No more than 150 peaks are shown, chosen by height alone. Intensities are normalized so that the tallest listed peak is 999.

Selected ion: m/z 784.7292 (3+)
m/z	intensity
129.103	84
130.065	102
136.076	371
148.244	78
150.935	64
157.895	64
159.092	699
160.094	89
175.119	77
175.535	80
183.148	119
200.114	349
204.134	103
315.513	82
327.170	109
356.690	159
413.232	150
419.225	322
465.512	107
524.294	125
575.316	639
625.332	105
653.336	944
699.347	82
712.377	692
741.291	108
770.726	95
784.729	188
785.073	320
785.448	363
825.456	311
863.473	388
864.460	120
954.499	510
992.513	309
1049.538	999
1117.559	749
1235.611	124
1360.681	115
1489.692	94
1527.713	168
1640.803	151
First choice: (carb)-RPINEPLEGWYEIHGVSQGK 80%
Measured neutral mass: 2351.166 Da
Peak assignments: 129.103 y1-H2O | 136.076 imm(Y) | 159.092 imm(W) | 160.094 imm(W) 13C | 200.114 b1 | 204.134 y2 | 327.170 b5^2+ | 356.690 y7^2+ | 413.232 y8^2+ | 419.225 y4 | 524.294 b4 | 575.316 y6 | 653.336 b5 | 712.377 y7 | 784.729 p^3+ | 825.456 y8 | 863.473 b7 | 954.499 y9 | 992.513 b8 | 1049.538 b9 | 1117.559 y10 | 1235.611 b10 | 1360.681 y12 | 1489.692 y13 | 1527.713 b12 | 1640.803 b13

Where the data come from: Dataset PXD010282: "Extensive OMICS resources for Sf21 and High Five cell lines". Species listed for the study: Spodoptera frugiperda and Trichoplusia ni. Digestion: trypsin. Multiply charged fragments may be listed at their singly charged m/z, since the data were charge-deconvoluted.